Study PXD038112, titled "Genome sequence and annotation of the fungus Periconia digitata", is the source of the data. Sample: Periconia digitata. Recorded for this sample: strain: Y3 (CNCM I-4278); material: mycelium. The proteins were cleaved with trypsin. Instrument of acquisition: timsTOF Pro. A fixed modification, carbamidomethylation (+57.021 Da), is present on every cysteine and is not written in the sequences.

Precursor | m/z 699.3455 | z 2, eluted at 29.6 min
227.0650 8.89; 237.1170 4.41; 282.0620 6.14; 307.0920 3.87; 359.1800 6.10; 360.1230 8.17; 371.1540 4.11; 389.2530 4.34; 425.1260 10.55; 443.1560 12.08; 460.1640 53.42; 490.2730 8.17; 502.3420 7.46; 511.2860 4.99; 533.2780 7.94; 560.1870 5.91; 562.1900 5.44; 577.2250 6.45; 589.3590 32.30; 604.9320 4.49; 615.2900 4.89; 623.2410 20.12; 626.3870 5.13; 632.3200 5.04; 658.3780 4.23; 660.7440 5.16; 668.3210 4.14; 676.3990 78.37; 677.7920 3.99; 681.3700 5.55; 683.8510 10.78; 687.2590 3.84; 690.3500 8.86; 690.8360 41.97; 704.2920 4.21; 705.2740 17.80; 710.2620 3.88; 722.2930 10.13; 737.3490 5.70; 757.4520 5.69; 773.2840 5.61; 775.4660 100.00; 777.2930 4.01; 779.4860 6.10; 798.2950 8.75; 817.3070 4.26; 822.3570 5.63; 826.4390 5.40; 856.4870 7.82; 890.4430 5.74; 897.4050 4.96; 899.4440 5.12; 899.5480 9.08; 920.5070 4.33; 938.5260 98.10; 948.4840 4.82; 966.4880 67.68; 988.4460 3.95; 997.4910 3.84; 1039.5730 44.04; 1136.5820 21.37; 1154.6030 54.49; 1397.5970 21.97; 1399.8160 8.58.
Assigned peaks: 389.2530 is y3, 502.3420 is y4, 589.3590 is y5, 676.3990 is y6, 775.4660 is y7, 938.5260 is y8, 1039.5730 is y9, 1154.6030 is y10, 460.1640 is b4, 623.2410 is b5, 722.2930 is b6, 658.3780 is y6-H2O, 757.4520 is y7-H2O, 920.5070 is y8-H2O, 511.2860 is y9-H2O²⁺, 1136.5820 is y10-H2O, 227.0650 is b2-NH3, 704.2920 is b6-H2O, 705.2740 is b6-NH3, 690.3500 is prec-H2O²⁺, 690.8360 is prec-NH3²⁺
Peptide call: DQDTYVSSIITR
Estimated confidence: very high, 99%
Mods: none
Elemental formula: C59H96N16O23
Calculated monoisotopic mass: 1396.6834 Da
Precursor error: -5.0 ppm
Explained intensity: 65%
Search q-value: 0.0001
From protein: Mannitol-1-phosphate 5-dehydrogenase (PDIGIT_LOCUS10693, A0A9W4XR37)
Position in protein: 273-284
Protein's organism: Periconia digitata
Observed mass: 1396.676 Da
Residues the ladder does not order: D1-Q2, I10-R12